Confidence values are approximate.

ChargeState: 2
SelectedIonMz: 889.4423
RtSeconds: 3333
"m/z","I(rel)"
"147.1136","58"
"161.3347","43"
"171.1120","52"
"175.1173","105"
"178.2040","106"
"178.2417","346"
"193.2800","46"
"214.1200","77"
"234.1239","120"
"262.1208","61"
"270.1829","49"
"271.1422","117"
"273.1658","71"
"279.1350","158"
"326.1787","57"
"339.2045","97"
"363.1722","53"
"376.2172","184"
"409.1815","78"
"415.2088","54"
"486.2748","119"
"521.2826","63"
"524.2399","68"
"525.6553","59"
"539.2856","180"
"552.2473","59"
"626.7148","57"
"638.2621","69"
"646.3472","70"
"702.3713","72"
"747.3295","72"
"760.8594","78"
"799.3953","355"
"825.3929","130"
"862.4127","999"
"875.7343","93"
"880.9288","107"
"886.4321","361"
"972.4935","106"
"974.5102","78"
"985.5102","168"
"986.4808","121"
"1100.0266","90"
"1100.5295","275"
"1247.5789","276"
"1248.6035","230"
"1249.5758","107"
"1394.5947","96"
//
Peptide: LGVNFFDVSPYYGATK (secure)
Mods: none; Calculated mass: 1776.8723 Da; Cleavages seen: 10 of 15; Protein match: Uncharacterized protein (I4F81_011536, A0ACC3CFV5); Residues: 59-74; Observed mass: 1776.870 Da
Peak annotations:
886.43,y8
799.40,y7
1247.58,y11
1100.53,y10
376.22,y4
539.29,y5
985.51,y9
271.14,int GVN
880.93,precursor-NH3²⁺
552.25,int PYYGA
147.11,y1
171.11,b2
270.18,b3

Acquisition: The specimen is from Pyropia haitanensis. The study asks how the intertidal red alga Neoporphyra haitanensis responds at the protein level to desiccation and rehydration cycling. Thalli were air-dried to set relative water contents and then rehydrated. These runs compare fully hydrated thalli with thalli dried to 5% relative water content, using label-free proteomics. The sample: material: thalli; treatment: desiccation to 5% relative water content. Proteolysis: trypsin. Fragmentation: HCD; instrument: Orbitrap Fusion Lumos.